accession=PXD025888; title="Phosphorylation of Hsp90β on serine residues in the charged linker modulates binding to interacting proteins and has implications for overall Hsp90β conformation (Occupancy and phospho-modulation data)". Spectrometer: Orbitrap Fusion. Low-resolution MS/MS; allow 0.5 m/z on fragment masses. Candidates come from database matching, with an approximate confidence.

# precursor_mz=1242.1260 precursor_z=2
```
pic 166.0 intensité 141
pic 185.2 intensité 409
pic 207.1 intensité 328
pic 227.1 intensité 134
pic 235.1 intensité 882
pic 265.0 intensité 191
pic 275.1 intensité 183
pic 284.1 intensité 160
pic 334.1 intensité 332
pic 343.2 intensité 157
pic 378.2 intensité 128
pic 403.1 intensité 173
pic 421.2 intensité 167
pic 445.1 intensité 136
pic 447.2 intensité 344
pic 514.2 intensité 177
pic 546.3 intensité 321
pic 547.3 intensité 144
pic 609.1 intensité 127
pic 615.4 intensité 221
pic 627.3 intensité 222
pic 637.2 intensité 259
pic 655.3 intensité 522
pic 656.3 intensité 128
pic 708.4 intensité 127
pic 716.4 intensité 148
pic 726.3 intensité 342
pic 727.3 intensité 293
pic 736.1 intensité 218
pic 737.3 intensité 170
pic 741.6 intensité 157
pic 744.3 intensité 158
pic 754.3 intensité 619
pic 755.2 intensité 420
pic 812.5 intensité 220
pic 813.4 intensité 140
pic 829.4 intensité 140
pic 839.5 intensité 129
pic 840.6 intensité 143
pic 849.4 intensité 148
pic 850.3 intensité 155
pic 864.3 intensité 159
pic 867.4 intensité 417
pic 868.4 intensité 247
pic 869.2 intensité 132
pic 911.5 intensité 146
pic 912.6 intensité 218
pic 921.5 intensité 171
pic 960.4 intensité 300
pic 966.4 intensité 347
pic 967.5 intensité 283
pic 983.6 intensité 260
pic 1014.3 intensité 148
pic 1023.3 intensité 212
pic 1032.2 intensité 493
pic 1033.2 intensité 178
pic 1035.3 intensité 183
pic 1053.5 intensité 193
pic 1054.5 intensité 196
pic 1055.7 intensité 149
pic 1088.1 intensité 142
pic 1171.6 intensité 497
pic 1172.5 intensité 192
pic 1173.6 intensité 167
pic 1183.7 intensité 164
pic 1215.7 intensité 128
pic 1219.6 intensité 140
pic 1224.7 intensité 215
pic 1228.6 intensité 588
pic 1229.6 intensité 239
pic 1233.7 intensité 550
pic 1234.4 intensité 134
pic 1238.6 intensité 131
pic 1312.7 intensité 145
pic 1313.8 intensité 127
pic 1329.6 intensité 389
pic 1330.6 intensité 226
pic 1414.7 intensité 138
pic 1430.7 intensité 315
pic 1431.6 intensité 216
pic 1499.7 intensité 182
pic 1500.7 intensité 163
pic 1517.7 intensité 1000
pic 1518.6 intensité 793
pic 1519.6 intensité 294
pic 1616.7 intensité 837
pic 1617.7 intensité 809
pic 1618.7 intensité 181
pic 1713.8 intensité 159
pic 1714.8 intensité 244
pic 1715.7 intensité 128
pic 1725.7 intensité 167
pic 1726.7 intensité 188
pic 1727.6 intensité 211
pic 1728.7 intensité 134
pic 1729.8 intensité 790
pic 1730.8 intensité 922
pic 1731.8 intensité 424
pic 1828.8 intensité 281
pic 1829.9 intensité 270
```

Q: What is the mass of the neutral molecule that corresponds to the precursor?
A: The calculation (m/z − 1.00728) × 2 returns 2482.237 Da.

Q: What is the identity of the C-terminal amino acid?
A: That is arginine (R).

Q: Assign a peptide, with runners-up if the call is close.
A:
1) EYQPHVIVSTTGPNPFTTLTDR[Label:13C(6)15N(4)] (high)

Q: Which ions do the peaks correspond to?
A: 1517.7: y14 | 1730.8: y16 iso1 | 1616.7: y15 | 1617.7: y15 iso1 | 1518.6: y14 iso1 | 1729.8: y16 | 754.3: b6 | 1228.6: y11 | 655.3: b5 | 1171.6: y10 | 1032.2: y19++ | 867.4: b7 | 185.2: y1 | 1329.6: y12 | 966.4: b8 | 726.3: a6 | 1430.7: y13 | 960.4: y8 | 1828.8: y17 | 1829.9: y17 iso1 | 983.6: y18++ | 637.2: b5-H2O | 868.4: b7 iso1 | 1229.6: y11 iso1 | 1330.6: y12 iso1 | 627.3: a5 | 615.4: y5 | 1431.6: y13 iso1 | 1053.5: b9 | 1172.5: y10 iso1 | 265.0: a2 | 275.1: b2-H2O | 1499.7: y14-H2O | 514.2: y4 | 403.1: b3-H2O | 421.2: b3 | 850.3: b7-NH3 | 716.4: y6 | 849.4: b7-H2O | 1312.7: b12 | 1238.6: b11-NH3 | 839.5: a7 | 656.3: b5 iso1 | 1313.8: b12 iso1

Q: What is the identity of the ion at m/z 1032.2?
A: What appears at m/z 1032.2 is y19++, namely the last 19 residues (PHVIVSTTGPNPFTTLTDR), charge 2+.

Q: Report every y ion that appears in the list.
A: y1, y4, y5, y6, y8, y10, y11, y12, y13, y14, y15, y16, y17, y18 and y19.

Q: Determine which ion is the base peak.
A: Peak at m/z 1517.7, assigned y14: the last 14 residues (STTGPNPFTTLTDR), charge 1+.